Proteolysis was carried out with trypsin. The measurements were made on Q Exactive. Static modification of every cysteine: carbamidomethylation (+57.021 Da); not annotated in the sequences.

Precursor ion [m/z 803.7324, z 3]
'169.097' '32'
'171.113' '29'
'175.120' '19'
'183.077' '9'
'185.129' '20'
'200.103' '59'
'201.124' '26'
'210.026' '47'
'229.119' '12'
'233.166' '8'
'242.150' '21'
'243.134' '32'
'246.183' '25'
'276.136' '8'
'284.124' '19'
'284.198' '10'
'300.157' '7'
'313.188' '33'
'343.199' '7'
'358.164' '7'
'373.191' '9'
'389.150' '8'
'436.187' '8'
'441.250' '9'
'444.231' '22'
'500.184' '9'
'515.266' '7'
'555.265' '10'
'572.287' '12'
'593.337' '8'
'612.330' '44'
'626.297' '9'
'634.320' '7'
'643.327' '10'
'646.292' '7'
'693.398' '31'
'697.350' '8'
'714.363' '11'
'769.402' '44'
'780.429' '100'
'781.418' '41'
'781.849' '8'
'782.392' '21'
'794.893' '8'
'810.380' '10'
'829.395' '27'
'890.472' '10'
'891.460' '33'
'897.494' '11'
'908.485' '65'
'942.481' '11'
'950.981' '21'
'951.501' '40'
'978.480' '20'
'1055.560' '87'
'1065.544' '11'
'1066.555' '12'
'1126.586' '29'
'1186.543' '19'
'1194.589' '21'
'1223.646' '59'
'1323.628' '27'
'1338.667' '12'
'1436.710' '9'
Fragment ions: 246.18 y2 +VK | 693.40 y6 | 780.43 y7 +S | 908.49 y8 +Q | 1055.56 y9 +F | 1126.59 y10 +A | 1223.65 y11 +P | 612.33 y11^2 | 1338.67 y12 +D | 200.10 b2 +AQ | 313.19 b3 +L | 441.25 b4 +Q | 572.29 b5 +M | 643.33 b6 +A | 714.36 b7 +A | 829.40 b8 +D | 942.48 b9 +I | 1186.54 b11 +ED | 890.47 y8-H2O | 891.46 y8-NH3 | 782.39 y14-NH3^2 | 183.08 b2-NH3 | 555.27 b5-NH3 | 626.30 b6-NH3 | 169.10 PA internal | 201.12 DI-CO internal | 229.12 DI internal | 242.15 QL internal | 243.13 IE internal | 276.14 FQ internal | 284.12 DPA internal | 300.16 ADI internal | 358.16 DIE internal | 373.19 LQM internal | 389.15 MAAD internal | 436.19 SSFN internal | 444.23 LQMA internal
Shortlist:
1) AQLQMAADIEDPAFQSSFNVVK [99%]
Molecular formula: C106H165N27O35S | Calculated mass: 2408.1682 Da | Precursor error: +3.0 ppm | Explained intensity: 67% | Bond coverage: 16 of 21 | Observed mass: 2408.175 Da | Order not shown by the fragments: A1-Q2, S17-V20, V21-K22